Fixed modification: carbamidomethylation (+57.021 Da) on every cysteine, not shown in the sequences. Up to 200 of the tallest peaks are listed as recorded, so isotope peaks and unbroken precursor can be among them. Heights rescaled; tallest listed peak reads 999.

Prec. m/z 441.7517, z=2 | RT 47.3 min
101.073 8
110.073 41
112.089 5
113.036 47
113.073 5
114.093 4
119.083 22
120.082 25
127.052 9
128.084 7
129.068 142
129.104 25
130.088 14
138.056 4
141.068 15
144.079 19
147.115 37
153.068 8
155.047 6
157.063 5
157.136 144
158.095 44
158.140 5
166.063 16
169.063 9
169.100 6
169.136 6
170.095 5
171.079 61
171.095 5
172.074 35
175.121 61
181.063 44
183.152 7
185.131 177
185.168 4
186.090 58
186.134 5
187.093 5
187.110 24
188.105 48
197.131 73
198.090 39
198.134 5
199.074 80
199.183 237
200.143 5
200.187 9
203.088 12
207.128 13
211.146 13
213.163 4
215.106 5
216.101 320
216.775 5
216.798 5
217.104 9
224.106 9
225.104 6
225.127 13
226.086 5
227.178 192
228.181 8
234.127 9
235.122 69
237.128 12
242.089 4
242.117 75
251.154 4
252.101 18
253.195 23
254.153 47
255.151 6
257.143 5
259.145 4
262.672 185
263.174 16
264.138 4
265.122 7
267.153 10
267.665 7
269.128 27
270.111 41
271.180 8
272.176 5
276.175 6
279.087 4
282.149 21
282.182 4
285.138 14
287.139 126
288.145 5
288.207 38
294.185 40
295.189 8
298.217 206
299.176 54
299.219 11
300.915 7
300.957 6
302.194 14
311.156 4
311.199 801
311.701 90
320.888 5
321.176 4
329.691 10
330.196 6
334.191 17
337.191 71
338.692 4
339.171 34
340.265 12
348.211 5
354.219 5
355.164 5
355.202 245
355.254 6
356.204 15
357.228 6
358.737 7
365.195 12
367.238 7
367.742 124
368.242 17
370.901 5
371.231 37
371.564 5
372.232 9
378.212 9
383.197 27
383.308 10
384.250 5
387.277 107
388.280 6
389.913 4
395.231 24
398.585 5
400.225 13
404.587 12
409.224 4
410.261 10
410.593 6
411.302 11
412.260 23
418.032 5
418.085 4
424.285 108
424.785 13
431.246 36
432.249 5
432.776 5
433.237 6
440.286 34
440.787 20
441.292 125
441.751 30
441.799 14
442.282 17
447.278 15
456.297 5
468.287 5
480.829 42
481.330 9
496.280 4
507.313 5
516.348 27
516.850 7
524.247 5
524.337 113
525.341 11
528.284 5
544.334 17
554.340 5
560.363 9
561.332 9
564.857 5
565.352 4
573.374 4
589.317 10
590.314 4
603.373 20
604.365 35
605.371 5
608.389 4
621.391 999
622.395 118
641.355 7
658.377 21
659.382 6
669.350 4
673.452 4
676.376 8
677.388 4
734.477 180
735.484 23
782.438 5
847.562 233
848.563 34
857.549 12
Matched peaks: 101.073 is immonium Q, 110.073 is immonium H, 120.082 is immonium F, 129.104 is y1-18, 130.088 is y1-17, 147.115 is y1, 197.131 is a2, 198.134 is a2 isotope, 225.127 is b2, 276.175 is y2-18, 294.185 is y2, 295.189 is y2 isotope, 321.176 is y5-17^2+, 329.691 is y5^2+, 330.196 is y5^2+ isotope, 339.171 is b3, 431.246 is y3, 432.249 is y3 isotope, 433.237 is precursor-17^2+, 441.751 is precursor^2+, 544.334 is y4, 589.317 is b5, 590.314 is b5 isotope, 641.355 is y5-17, 658.377 is y5, 659.382 is y5 isotope
Rank 1: (pyro)-QINLHFK
Reliability: 0.90
Lower-ranked matches: none in contention
Chemical formula: C42H63N11O10
Precursor mass error: +14.6 ppm
Bond coverage: 5 of 6
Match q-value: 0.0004
Source protein: PucR family transcriptional regulator ligand-binding domain-containing protein (RAK27_04660, A0AAW9JRL6)
Stretches of unproven order: Q1-I2

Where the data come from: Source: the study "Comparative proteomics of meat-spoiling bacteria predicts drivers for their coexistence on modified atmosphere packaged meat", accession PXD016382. Sample conditions: material: bacterial cells; medium: meat simulation medium; time: exponential growth phase. Digestion: trypsin. Acquisition: HCD on Q Exactive HF-X.